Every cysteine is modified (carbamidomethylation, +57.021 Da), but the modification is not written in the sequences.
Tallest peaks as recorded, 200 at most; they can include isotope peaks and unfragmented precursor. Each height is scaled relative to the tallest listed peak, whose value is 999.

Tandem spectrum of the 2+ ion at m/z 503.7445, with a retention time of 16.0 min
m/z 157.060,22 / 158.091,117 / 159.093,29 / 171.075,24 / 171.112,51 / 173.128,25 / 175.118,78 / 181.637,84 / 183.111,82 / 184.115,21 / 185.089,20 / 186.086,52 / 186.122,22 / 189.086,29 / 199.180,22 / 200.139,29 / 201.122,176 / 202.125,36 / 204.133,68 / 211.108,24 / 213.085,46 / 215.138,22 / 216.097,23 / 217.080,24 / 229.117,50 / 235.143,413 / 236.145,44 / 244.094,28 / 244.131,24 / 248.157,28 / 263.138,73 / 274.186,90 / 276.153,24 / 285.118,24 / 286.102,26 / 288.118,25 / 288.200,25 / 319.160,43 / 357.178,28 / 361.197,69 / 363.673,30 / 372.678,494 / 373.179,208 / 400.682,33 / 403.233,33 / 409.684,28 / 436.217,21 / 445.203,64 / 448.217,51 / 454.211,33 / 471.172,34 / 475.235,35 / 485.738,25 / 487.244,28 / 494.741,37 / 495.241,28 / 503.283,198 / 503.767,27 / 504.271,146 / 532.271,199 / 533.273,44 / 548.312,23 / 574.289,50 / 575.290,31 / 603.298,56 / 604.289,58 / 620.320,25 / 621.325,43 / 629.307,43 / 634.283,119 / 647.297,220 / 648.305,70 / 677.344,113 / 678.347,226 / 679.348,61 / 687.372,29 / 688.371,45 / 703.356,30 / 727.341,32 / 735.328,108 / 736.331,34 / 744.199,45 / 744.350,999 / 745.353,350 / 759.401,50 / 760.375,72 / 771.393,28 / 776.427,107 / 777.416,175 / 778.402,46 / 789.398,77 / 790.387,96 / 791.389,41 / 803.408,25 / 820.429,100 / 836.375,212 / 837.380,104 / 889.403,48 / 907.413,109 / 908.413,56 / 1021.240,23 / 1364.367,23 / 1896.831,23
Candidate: VYPDEEVR
Certainty: almost certain
PTMs: none; Backbone bonds with an ion: 7 of 7; Protein's organism: Saccharomyces cerevisiae; Measured neutral mass: 1005.474 Da; Order not fixed by the main ion series: none
Matched peaks: y1-NH3+ (158.09) | y1-NH3+ 13C (159.09) | y1+ (175.12) | int EV-CO (201.12) | int EV-CO 13C (202.13) | int EV-H2O (211.11) | int PD (213.09) | int EV (229.12) | a2+ (235.14) | a2+ 13C (236.15) | b2+ (263.14) | y2+ (274.19) | y6-H2O++ (363.67) | y6++ (372.68) | y6++ 13C (373.18) | y3+ (403.23) | y7-H2O++ (445.20) | y7++ (454.21) | int PDEE (471.17) | parent-H2O++ (494.74) | parent-H2O++ 13C (495.24) | y4+ (532.27) | y4+ 13C (533.27) | y5+ (647.30) | y5+ 13C (648.31) | y6+ (744.35) | y6+ 13C (745.35) | y7-H2O+ (889.40) | y7+ (907.41) | y7+ 13C (908.41)

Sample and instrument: The sample was sourced from Saccharomyces cerevisiae. The sample was digested using trypsin. Acquisition details: instrument Orbitrap Eclipse, fragmentation HCD.